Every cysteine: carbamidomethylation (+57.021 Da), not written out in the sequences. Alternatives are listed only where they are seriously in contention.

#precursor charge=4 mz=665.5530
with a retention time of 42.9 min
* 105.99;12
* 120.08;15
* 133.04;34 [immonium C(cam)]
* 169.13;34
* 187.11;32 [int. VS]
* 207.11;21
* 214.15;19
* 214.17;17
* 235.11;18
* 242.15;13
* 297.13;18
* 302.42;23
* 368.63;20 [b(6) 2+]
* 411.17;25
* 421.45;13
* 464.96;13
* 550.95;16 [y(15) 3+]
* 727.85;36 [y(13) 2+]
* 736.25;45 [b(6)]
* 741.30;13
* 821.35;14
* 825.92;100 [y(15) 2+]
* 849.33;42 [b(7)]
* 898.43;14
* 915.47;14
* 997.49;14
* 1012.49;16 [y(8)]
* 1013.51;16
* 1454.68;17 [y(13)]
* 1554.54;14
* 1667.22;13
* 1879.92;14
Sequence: GSRCDCICPVGSQGLACEVSYRK, toss-up

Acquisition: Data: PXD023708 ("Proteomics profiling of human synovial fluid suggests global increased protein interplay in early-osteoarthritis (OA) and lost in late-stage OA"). Biological source: Homo sapiens. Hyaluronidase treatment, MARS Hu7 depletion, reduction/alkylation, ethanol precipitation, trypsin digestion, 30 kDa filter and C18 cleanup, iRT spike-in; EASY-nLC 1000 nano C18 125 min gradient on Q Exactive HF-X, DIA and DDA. Experimental condition: material: synovial fluid; clinical group: knee osteoarthritis. The peptides come from proteins digested with trypsin. Spectra were acquired by HCD fragmentation; the instrument was Q Exactive HF-X.